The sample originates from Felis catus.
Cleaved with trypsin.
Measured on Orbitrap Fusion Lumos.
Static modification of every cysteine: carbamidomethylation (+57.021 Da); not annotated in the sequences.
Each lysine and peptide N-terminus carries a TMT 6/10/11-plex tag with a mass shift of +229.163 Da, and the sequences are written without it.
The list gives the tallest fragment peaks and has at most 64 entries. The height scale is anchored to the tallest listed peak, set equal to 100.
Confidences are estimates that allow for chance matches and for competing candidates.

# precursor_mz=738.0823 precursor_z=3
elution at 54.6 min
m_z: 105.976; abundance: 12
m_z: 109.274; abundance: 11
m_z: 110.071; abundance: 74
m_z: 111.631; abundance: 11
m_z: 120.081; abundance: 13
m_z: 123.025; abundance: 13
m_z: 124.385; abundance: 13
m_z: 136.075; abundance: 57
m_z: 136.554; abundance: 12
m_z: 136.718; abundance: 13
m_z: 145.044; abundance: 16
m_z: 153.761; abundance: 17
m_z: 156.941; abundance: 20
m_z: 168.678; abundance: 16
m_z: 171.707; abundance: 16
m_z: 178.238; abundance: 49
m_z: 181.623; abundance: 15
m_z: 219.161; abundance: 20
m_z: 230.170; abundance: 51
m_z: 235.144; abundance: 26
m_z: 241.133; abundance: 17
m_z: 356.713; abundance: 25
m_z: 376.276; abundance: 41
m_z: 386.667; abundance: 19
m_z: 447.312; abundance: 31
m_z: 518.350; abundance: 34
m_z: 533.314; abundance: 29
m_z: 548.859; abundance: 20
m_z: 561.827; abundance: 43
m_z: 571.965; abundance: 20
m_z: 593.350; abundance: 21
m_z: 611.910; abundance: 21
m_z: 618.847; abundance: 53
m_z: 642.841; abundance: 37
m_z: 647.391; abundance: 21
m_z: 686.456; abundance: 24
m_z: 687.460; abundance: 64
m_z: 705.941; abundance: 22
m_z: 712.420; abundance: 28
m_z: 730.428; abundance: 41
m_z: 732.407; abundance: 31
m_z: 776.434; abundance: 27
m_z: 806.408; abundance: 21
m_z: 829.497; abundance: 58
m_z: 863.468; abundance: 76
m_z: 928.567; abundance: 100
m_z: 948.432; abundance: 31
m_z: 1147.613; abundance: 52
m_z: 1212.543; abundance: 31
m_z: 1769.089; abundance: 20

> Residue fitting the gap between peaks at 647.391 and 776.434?
gap=129.043; residue=glutamate (E); residue mass=129.043

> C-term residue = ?
Lysine, i.e. K.

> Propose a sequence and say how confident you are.
#1 AGVSVSVVHGNLSEEAAK (99%)

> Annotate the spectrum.
376.276,y(1) +K
447.312,y(2) +A
518.350,y(3) +A
647.391,y(4) +E
776.434,y(5) +E
863.468,y(6) +S
1147.613,y(9) +GNL
642.841,y(10)^2 +H
730.428,b(6)
829.497,b(7) +V
928.567,b(8) +V
533.314,b(9)^2 +H
561.827,b(10)^2 +G
618.847,b(11)^2 +N
712.420,b(6)-H2O
732.407,p-NH3^3
110.071,immonium H
230.170,whole tag

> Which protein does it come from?
coproporphyrinogen oxidase (CPOX, A0ABI7XGG9), residues 194 to 211.

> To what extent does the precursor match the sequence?
The error is -0.6 ppm, given a calculated m/z of 738.0828.

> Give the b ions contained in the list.
b6, b7, b8, b9, b10 and b11.

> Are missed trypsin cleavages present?
Zero.